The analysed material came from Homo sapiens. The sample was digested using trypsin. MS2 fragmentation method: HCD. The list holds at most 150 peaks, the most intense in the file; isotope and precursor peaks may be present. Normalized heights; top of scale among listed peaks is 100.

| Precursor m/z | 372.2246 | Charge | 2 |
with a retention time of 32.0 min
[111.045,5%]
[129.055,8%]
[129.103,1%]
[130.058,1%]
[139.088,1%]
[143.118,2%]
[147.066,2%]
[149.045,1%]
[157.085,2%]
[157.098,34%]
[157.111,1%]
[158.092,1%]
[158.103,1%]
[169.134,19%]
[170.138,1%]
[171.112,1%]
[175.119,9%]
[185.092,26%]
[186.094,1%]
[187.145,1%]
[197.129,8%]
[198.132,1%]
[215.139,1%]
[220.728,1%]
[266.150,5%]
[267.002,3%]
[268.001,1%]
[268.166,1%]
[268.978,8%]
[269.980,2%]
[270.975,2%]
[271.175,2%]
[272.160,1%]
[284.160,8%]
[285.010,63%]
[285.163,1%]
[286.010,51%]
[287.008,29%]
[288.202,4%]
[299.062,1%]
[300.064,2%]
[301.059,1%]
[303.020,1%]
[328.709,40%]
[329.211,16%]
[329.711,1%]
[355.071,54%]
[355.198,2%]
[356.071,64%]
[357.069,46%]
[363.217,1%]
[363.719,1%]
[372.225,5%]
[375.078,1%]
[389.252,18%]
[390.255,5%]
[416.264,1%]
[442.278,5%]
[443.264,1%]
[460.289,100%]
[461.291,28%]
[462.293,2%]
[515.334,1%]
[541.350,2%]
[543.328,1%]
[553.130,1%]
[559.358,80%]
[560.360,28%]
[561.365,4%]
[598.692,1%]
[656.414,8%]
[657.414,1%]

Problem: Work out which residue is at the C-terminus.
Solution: Arginine, symbol R.

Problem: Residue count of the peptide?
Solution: Number of residues: 7.

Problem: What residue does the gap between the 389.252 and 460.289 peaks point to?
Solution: With a residue mass of 71.037, alanine (A) matches the gap of 71.037.

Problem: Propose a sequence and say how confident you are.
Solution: SPVATLR
Probability: 99%
Other possibilities: none in contention

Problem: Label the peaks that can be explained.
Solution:
m/z 143.118: int. VA-CO
m/z 157.098: a2
m/z 158.092: y1-NH3
m/z 158.103: a2 13C
m/z 169.134: int. PV-CO
m/z 170.138: int. PV-CO 13C
m/z 171.112: int. VA
m/z 175.119: y1
m/z 185.092: b2
m/z 186.094: b2 13C
m/z 187.145: int. TL-CO
m/z 197.129: int. PV
m/z 198.132: int. PV 13C
m/z 215.139: int. TL
m/z 266.150: b3-H2O
m/z 268.166: int. PVA
m/z 271.175: y2-NH3
m/z 272.160: int. VAT
m/z 284.160: b3
m/z 285.163: b3 13C
m/z 288.202: y2
m/z 328.709: y6²⁺
m/z 329.211: y6²⁺ 13C
m/z 329.711: y6²⁺ 13C2
m/z 355.198: b4
m/z 363.217: precursor-H2O²⁺
m/z 372.225: precursor²⁺
m/z 389.252: y3
m/z 390.255: y3 13C
m/z 442.278: y4-H2O
m/z 443.264: y4-NH3
m/z 460.289: y4
m/z 461.291: y4 13C
m/z 462.293: y4 13C2
m/z 541.350: y5-H2O
m/z 559.358: y5
m/z 560.360: y5 13C
m/z 561.365: y5 13C2
m/z 656.414: y6
m/z 657.414: y6 13C

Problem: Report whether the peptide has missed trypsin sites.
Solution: Missed cleavages: none.

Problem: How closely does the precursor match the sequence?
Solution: The error is +1.2 ppm relative to the theoretical m/z of 372.2241.